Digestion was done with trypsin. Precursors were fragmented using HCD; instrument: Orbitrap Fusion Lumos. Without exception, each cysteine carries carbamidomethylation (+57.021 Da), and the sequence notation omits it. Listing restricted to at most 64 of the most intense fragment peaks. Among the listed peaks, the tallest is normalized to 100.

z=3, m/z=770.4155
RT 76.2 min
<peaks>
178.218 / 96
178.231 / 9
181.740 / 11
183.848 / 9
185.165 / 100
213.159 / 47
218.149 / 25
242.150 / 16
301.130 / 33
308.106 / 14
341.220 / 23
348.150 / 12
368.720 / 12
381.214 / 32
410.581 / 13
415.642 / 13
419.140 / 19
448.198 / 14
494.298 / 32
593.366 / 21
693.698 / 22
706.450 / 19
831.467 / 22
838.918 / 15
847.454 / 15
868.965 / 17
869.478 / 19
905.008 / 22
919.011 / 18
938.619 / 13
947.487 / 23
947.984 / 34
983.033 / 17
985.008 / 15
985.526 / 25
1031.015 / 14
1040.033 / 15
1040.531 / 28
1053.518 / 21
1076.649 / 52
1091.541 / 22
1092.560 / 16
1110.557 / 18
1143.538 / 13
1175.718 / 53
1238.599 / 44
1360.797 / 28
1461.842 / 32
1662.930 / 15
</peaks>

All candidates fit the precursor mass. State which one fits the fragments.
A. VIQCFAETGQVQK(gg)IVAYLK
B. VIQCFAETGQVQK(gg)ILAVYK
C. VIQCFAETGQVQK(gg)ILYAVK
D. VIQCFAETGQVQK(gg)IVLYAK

Option: D; peptide: VIQCFAETGQVQK(gg)IVLYAK.

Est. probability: 0.99
Matched peaks: a2 (185.17), b2 (213.16), y2 (218.15), internal IQ (242.15), internal CF (308.11), b3 (341.22), y3 (381.21), y4 (494.30), y5 (593.37), y6 (706.45), y14(2+) (831.47), y15(2+) (905.01), y16(2+) (985.01), y17-H2O(2+) (1040.03), y17-NH3(2+) (1040.53), y8 (1076.65), y9 (1175.72), y11 (1360.80), y12 (1461.84)